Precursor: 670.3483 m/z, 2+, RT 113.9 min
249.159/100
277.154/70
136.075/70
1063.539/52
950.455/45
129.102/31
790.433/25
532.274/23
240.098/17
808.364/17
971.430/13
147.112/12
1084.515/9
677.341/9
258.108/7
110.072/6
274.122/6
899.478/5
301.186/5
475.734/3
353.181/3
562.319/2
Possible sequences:
1. YLLC(+57.02)LDDTAKK - secure, 99%
Molecular formula: C59H98N14O19S | Share of listed intensity explained: 86% | Cleavages seen: 6 of 10 | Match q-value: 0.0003 | Measured neutral mass: 1338.682 Da | Residues whose order the peaks leave open: Y1-L2, D7-K10
Marked peaks: 129.102 (y(1)-H2O) | 136.075 (imm Y) | 147.112 (y(1)) | 249.159 (a(2)) | 274.122 (int. LC(+57.02)) | 277.154 (b(2)) | 301.186 (int. TAK) | 475.734 (y(8) 2+) | 532.274 (y(9) 2+) | 562.319 (y(5)) | 677.341 (y(6)) | 790.433 (y(7)) | 950.455 (y(8)) | 1063.539 (y(9))

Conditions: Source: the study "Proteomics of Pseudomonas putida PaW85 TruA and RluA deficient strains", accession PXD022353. Species sampled: Pseudomonas putida KT2440. Sample details: strain: PaW85 (KT2440 isogenic); material: whole cells; genotype: rluA deletion; medium: M9 glucose + casamino acids; time: mid-log phase. Protein digestion was performed with trypsin. Acquisition was done on LTQ Orbitrap XL.